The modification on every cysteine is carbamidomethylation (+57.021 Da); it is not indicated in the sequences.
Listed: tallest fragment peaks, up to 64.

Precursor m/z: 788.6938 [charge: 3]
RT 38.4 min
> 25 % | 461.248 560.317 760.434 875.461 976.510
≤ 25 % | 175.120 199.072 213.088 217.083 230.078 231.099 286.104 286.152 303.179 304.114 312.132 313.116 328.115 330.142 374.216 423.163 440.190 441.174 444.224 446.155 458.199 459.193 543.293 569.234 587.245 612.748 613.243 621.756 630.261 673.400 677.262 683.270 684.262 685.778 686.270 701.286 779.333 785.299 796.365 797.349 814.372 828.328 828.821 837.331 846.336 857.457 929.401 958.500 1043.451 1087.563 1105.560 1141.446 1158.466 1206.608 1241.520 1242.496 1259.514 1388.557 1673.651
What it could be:
#1 AGGGSQENLDNDTETDSLVSAQR (99%)
PTMs: none
Chemical formula: C92H150N30O43
Calculated mass: 2363.0473 Da
Share of listed intensity explained: 89%
Source protein: Segment polarity protein dishevelled homolog DVL-3 (DVL3, Q92997)
Taxon: Homo sapiens
Measured neutral mass: 2363.060 Da
Residues the ladder does not order: A1-S5
Matched peaks: 560.317 y_5, 461.248 y_4, 760.434 y_7, 976.510 y_9, 875.461 y_8, 673.400 y_6, 374.216 y_3, 814.372 b_9, 175.120 y_1, 1105.560 y_10, 929.401 b_10, 587.245 b_7, 286.104 int. TDS-H2O, 303.179 y_2, 797.349 b_9-NH3, 701.286 b_8, 1158.466 b_12, 458.199 b_6, 1388.557 b_14, 440.190 b_6-H2O, 684.262 b_8-NH3, 217.083 int. DT, 796.365 b_9-H2O, 569.234 b_7-H2O, 304.114 int. TDS, 958.500 y_9-H2O, 230.078 int. DN, 213.088 int. TE-H2O, 312.132 b_5-H2O, 231.099 int. TE, 286.152 y_2-NH3, 1043.451 b_11, 1259.514 b_13, 330.142 b_5, 1673.651 b_17-H2O, 1242.496 b_13-NH3, 441.174 b_6-NH3, 1241.520 b_13-H2O, 1141.446 b_12-NH3, 446.155 int. DNDT, 1206.608 y_11, 683.270 b_8-H2O, 543.293 y_5-NH3, 444.224 y_4-NH3, 199.072 int. DT-H2O, 857.457 y_8-H2O

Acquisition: The sample under study is from Homo sapiens. Fragmentation used: HCD.